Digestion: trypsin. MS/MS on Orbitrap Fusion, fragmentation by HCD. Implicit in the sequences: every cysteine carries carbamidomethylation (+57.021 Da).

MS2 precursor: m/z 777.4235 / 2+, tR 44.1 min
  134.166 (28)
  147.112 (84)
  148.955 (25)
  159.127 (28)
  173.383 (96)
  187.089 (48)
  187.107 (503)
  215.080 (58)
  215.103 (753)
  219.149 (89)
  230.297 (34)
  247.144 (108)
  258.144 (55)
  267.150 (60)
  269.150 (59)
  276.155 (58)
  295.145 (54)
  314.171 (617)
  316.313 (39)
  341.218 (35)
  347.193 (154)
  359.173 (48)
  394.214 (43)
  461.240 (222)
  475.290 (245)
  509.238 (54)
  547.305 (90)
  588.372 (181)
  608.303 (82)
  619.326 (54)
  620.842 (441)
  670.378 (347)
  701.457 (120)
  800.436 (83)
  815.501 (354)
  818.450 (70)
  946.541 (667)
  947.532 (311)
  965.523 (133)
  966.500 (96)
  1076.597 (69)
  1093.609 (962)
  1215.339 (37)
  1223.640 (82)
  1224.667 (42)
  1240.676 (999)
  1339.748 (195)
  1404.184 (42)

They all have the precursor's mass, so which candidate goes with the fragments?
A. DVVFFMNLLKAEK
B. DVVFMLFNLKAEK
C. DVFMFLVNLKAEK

The answer is DVVFFMNLLKAEK, option A. b and y ion matches: 18 for A, 14 for B and 8 for C.

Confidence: 99%
Fragment assignments: 147.11 = y1+; 187.11 = a2+; 215.10 = b2+; 219.15 = internal VF-CO; 247.14 = internal VF; 258.14 = y2-H2O+; 267.15 = internal FF-CO; 276.16 = y2+; 295.15 = internal FF; 314.17 = b3+; 341.22 = internal NLL; 347.19 = y3+; 359.17 = internal MNL; 394.21 = internal VFF; 461.24 = b4+; 475.29 = y4+; 547.31 = y9++; 588.37 = y5+; 608.30 = b5+; 620.84 = y10++; 670.38 = y11++; 701.46 = y6+; 815.50 = y7+; 946.54 = y8+; 1093.61 = y9+; 1223.64 = y10-NH3+; 1240.68 = y10+; 1339.75 = y11+